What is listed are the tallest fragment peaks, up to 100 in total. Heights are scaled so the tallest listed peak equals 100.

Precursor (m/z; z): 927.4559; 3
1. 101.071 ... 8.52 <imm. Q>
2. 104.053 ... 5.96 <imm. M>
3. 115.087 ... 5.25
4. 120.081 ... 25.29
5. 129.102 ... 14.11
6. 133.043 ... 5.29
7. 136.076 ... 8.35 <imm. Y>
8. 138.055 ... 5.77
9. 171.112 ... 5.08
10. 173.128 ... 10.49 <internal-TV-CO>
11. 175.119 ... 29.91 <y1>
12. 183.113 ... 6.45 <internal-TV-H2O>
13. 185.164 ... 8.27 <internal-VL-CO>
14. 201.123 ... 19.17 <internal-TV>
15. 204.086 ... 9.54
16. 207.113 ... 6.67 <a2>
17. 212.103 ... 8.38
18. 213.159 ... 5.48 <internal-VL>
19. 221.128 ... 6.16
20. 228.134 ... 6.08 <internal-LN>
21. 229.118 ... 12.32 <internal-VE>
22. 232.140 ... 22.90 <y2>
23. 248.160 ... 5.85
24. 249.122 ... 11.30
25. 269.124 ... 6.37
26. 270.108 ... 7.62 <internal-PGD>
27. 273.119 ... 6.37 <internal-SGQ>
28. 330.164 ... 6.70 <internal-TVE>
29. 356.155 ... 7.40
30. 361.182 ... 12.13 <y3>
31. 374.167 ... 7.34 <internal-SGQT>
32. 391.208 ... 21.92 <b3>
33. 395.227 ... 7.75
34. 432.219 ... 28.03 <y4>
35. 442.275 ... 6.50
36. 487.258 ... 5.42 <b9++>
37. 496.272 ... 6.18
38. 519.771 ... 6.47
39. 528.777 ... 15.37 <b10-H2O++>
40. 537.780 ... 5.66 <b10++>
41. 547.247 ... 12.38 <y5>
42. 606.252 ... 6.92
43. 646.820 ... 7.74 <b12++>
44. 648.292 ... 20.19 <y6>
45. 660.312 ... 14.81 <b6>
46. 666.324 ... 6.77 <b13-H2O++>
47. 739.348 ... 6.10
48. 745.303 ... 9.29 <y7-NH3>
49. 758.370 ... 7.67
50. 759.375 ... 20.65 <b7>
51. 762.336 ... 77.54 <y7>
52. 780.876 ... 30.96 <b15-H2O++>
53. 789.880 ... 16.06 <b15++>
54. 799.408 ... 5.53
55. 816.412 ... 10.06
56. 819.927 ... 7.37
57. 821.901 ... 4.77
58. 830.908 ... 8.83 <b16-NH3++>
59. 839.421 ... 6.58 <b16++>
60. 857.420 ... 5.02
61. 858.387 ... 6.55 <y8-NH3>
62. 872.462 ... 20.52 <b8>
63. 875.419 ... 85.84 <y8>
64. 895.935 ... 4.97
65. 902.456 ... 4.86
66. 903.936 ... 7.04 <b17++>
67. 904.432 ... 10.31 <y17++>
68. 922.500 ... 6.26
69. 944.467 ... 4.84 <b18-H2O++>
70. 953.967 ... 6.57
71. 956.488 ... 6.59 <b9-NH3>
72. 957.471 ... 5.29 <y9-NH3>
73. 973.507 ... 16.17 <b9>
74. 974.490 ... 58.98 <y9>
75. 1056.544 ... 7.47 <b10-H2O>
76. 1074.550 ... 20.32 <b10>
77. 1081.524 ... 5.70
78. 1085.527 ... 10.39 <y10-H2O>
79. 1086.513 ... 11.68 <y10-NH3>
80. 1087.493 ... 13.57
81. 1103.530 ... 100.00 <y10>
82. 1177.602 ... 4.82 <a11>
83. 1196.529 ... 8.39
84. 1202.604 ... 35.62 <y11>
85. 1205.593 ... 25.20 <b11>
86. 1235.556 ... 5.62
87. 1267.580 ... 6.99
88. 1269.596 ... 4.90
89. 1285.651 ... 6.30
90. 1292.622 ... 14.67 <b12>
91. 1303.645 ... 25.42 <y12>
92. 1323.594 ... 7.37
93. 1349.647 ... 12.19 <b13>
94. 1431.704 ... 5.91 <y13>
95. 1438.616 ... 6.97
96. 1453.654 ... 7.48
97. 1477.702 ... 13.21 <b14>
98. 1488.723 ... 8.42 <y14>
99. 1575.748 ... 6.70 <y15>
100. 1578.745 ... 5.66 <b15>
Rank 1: AYRPGDVLTTMSGQTVEVLNTDAEGR (0.99)
Mods: none | Chemical formula: C116H190N34O43S | Matched intensity: 78% | Bond coverage: 21 of 25 | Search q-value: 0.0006 | Neutral mass: 2779.346 Da

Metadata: The sample was digested using trypsin. Mass spectrometer: Q Exactive HF.